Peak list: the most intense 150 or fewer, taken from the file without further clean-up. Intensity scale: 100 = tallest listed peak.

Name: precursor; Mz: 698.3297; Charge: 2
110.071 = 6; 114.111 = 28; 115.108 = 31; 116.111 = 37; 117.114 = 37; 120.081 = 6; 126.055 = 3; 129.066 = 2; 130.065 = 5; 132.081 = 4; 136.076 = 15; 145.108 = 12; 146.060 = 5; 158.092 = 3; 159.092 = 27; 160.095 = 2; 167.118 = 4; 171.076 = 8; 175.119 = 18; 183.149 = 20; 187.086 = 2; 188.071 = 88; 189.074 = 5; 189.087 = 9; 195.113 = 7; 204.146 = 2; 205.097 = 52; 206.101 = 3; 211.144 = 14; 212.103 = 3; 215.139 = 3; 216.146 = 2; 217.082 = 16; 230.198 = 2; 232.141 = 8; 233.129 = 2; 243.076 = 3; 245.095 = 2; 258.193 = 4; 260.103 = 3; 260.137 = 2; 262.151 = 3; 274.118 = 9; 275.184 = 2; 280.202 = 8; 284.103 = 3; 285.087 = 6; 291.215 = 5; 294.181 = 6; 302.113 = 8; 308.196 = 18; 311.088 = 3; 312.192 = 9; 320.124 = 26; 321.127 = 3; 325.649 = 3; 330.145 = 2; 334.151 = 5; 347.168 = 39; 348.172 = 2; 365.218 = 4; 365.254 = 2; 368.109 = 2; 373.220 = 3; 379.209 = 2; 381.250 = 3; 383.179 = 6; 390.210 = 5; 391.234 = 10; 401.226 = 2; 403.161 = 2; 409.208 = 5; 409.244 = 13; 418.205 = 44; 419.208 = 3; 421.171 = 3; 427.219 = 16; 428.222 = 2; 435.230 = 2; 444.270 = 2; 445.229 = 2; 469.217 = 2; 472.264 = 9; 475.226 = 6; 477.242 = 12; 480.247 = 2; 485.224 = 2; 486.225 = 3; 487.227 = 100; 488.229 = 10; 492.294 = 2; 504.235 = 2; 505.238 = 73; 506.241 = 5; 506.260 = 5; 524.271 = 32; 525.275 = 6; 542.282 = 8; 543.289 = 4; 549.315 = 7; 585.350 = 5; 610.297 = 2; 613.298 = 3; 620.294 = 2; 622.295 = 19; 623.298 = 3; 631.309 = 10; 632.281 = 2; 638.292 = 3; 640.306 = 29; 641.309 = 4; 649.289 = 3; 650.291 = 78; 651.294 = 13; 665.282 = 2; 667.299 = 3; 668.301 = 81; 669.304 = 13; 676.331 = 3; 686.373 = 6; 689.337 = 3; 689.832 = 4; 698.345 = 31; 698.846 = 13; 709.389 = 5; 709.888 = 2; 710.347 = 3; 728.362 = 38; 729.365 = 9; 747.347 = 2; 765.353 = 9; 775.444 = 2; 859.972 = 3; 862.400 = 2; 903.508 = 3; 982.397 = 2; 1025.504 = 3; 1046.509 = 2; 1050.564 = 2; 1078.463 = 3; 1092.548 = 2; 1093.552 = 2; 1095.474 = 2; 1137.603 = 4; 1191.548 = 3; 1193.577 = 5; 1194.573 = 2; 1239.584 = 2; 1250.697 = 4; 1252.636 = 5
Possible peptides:
  (+144.10)-SDASYPPITDW (near certain)
Mods: an iTRAQ 4-plex tag on the N-terminus
Chemical formula: C61[13C]3H90N13[15N]O21
Bond coverage: 10 of 10
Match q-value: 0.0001
Protein: Basigin (Bsg, P18572)
Position in protein: 244-254
Species: Mus musculus
Precursor neutral mass: 1394.645 Da
Cleavage: one end was not made by the enzyme
Order not fixed by the main ion series: none
Labelled peaks: 487.227 b4-H2O, 668.301 b5, 650.291 b5-H2O, 505.238 b4, 205.097 y1, 418.205 b3, 347.168 b2, 728.362 y6, 117.114 reporter ion, 116.111 reporter ion, 524.271 int. PPITD, 115.108 reporter ion, 640.306 a5, 114.111 reporter ion, 159.092 Imm-W, 320.124 y2, 183.149 int. PI-CO, 308.196 int. PPI, 217.082 int. TD, 427.219 int. PITD, 136.076 Imm-Y, 211.144 int. PI, 409.244 int. PPIT, 669.304 b5 13C, 651.294 b5-H2O 13C, 477.242 a4, 145.108 cleaved tag, 488.229 b4-H2O 13C, 631.309 y5, 312.192 int. PIT, 765.353 b6, 189.087 int. TD-CO, 729.365 y6 13C, 302.113 y2-H2O, 232.141 b1, 195.113 int. PP, 294.181 int. PIT-H2O, 525.275 int. PPITD 13C, 506.241 b4 13C, 390.210 a3, 167.118 int. PP-CO, 641.309 a5 13C, 421.171 y3, 419.208 b3 13C, 206.101 y1 13C, 710.347 y6-H2O, 613.298 y5-H2O, 215.139 int. IT, 321.127 y2 13C, 204.146 a1, 403.161 y3-H2O, 862.400 b7, 348.172 b2 13C, 747.347 b6-H2O, 187.086 y1-H2O, 428.222 int. PITD 13C, 160.095 Imm-W 13C

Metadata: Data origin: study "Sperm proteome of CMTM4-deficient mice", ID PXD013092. The sample comes from Mus musculus. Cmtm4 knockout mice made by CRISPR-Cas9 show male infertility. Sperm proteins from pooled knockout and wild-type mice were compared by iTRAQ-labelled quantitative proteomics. Sample details: material: sperm; itraq mix: Cmtm4 knockout and wild type. Proteins were cut into peptides with trypsin. The instrument in this experiment was Q Exactive.